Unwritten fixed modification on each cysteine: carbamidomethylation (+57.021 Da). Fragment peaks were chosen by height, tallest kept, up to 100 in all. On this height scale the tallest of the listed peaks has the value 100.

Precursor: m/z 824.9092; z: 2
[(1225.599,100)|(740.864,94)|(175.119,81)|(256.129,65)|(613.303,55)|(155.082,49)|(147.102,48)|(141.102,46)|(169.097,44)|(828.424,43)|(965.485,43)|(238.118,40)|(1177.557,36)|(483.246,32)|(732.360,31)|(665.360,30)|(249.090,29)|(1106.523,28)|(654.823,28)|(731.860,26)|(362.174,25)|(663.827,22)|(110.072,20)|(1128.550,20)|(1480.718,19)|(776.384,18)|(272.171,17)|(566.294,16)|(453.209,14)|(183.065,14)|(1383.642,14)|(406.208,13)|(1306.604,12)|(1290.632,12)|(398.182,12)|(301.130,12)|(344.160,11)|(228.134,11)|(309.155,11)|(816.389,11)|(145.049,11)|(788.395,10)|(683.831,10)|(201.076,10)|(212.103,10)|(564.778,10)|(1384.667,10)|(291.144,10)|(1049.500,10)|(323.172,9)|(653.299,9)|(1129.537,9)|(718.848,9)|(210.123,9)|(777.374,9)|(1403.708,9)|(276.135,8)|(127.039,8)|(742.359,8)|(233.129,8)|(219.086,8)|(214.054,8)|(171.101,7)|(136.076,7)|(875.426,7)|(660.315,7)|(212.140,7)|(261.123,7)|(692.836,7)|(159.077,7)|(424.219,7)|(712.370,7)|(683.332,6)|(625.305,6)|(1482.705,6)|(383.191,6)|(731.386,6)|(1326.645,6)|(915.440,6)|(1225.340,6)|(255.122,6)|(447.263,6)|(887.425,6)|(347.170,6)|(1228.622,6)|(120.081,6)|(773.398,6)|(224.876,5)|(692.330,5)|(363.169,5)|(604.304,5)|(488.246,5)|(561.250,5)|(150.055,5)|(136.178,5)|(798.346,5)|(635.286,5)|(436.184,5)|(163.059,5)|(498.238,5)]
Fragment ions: 175.12 = y1 +R, 453.21 = y3 +YD, 566.29 = y4 +I, 665.36 = y5 +V, 828.42 = y6 +Y, 965.49 = y7 +H, 483.25 = y7^2, 1128.55 = y8 +Y, 564.78 = y8^2, 1225.60 = y9 +P, 613.30 = y9^2, 1326.65 = y10 +T, 663.83 = y10^2, 1480.72 = y12 +PG, 740.86 = y12^2, 776.38 = y13^2 +A, 169.10 = b2 +PA, 323.17 = b4 +PG, 424.22 = b5 +T, 436.18 = y3-NH3, 604.30 = y9-H2O^2, 654.82 = y10-H2O^2, 683.33 = y11-H2O^2, 683.83 = y11-NH3^2, 731.86 = y12-H2O^2, 406.21 = b5-H2O, 141.10 = a2, 816.39 = precursor-NH3^2, 155.08 = int(PG), 159.08 = int(GT), 233.13 = int(PY-CO), 238.12 = int(PGT-H2O), 256.13 = int(PGT), 261.12 = int(PY), 301.13 = int(YH), 344.16 = int(TPY-H2O), 362.17 = int(TPY), 398.18 = int(PYH), 653.30 = int(PGTPYH), 660.32 = int(PYHYV), 773.40 = int(PYHYVI), 110.07 = immonium H, 136.08 = immonium Y, 732.36 = y12-H2O^2 13C
Peptide call: PAPGTPYHYVIYDR, 99%
Calculated mass: 1647.8045 Da
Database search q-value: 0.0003
Protein: Uncharacterized protein (CHLRE_12g495250v5, A0A2K3D212)
Protein positions: 164-177
Measured neutral mass: 1647.804 Da
Order not shown by the fragments: P3-G4, Y12-D13

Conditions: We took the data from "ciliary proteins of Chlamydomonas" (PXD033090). Derived from Chlamydomonas reinhardtii. Sample conditions: strain: 21gr (CC-1690, mt+); genotype: wild type; material: cilia. Protease for the digest: trypsin. The spectra come from Q Exactive HF, and fragmentation was by HCD.